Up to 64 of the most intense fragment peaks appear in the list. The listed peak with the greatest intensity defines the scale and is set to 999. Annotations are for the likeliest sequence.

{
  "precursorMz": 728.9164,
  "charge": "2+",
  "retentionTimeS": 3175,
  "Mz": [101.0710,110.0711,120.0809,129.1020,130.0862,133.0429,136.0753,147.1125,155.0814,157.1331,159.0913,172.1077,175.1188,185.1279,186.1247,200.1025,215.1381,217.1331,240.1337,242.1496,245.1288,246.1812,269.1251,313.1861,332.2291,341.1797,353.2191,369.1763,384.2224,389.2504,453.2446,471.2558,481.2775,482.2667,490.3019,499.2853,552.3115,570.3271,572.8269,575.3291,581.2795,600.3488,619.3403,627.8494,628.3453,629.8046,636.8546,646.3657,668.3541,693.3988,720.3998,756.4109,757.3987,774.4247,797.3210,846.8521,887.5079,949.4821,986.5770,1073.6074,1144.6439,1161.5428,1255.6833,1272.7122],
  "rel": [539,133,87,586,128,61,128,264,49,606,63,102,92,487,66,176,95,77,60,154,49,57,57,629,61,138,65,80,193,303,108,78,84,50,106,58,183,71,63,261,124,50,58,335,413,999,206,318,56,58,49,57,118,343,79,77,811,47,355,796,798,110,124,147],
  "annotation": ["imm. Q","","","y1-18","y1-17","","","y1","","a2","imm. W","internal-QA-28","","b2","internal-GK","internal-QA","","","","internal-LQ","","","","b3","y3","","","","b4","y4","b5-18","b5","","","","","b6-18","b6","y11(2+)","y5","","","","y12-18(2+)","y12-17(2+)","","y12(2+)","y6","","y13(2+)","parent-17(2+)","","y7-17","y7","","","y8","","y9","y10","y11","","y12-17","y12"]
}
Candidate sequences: {"ALQASVLQAWGGKK": "high, 99%"}
Modifications: none | Calculated monoisotopic mass: 1455.8198 Da | Precursor mass error: -1.1 ppm | Explained intensity: 76% | Backbone bonds with an ion: 12 of 13 | Protein: Fructose-bisphosphate aldolase (100118253, A0A7M7Q3V4) | Organism: Nasonia vitripennis | Measured neutral mass: 1455.818 Da

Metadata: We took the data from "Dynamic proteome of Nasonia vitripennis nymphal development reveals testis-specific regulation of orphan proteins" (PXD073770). The sample was sourced from Nasonia vitripennis. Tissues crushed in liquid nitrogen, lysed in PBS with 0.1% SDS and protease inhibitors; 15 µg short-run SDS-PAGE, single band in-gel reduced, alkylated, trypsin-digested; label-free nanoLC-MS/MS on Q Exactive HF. Digestion of the proteins employed trypsin. Which instrument? Q Exactive HF.